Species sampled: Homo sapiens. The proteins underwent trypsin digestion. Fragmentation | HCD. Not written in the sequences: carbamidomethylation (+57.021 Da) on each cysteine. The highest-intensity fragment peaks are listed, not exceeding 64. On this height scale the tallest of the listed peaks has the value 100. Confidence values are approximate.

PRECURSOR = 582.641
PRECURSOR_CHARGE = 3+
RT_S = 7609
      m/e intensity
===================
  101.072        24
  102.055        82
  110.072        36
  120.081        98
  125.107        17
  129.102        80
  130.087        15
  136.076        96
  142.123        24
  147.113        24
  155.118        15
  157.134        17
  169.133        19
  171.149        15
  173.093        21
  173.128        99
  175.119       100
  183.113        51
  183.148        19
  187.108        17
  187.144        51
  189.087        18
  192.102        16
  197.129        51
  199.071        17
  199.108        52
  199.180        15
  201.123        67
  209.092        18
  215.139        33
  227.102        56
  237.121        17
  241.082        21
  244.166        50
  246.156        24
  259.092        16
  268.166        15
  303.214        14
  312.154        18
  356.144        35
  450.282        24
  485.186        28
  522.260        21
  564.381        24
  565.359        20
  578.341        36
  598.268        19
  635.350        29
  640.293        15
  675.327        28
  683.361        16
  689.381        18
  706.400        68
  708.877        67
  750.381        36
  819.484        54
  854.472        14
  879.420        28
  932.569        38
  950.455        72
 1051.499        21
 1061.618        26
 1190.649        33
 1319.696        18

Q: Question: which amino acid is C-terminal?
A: Arginine, written R.

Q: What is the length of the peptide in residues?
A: Residues: 14.

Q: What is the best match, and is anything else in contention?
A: LSEPEEELLQQFKR
Match probability: 99%

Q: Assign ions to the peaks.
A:
Q immonium	101.07
E immonium	102.06
F immonium	120.08
a2	173.13
y1	175.12
b2-H2O	183.11
b2	201.12
y2	303.21
b3-H2O	312.15
EPE internal	356.14
y3	450.28
EPEE internal	485.19
y4	578.34
PEEEL internal	598.27
y5	706.40
y11(2+)	708.88
y6	819.48
y7	932.57
y8	1061.62
y9	1190.65
y10	1319.70

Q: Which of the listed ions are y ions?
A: y1, y2, y3, y4, y5, y6, y7, y8, y9, y10 and y11.

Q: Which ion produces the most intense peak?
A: The ion y1 gives the peak at m/z 175.119; it corresponds to the last residue (R), charge 1+.